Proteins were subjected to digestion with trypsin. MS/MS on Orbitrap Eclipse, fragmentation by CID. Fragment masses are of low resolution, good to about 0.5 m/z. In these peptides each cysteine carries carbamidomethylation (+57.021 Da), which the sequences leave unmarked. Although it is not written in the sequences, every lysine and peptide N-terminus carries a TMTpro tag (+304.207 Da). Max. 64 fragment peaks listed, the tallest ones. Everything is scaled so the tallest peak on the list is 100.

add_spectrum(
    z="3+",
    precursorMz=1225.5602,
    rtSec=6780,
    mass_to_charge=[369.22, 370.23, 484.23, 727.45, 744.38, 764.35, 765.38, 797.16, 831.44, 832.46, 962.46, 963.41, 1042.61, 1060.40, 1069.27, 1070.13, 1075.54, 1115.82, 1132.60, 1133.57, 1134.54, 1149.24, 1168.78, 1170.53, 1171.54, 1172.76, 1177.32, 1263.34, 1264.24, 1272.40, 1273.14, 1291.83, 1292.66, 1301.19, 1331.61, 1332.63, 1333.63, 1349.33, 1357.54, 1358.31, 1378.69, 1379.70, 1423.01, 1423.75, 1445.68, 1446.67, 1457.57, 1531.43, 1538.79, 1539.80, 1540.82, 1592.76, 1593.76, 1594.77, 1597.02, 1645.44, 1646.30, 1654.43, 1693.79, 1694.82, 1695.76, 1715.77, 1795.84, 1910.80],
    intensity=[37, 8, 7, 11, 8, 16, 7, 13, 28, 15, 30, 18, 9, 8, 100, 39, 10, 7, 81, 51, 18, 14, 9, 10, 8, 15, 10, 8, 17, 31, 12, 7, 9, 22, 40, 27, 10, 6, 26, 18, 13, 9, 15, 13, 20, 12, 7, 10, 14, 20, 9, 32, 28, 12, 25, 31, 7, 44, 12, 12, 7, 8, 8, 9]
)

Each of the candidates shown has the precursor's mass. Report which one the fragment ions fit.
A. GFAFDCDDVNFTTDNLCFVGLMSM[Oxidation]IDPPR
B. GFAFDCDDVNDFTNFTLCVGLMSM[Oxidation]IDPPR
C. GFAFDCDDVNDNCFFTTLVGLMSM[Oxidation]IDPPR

Selected: A, GFAFDCDDVNFTTDNLCFVGLMSM[Oxidation]IDPPR.

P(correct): 0.98
Explained peaks:
369.22: y3
370.23: y3 isotope
484.23: y4
727.45: b4
744.38: y6
831.44: y7
832.46: y7 isotope
962.46: y8
963.41: y8 isotope
1069.27: b16^2+
1075.54: y9
1115.82: y19^2+
1132.60: y10
1133.57: y10 isotope
1149.24: b17^2+
1172.76: y20^2+
1263.34: b19-18^2+
1272.40: b19^2+
1291.83: b20-18^2+
1331.61: b9
1332.63: b9 isotope
1357.54: b21^2+
1378.69: y12
1379.70: y12 isotope
1423.01: b22^2+
1445.68: b10
1446.67: b10 isotope
1538.79: y13
1592.76: b11
1593.76: b11 isotope
1693.79: b12
1694.82: b12 isotope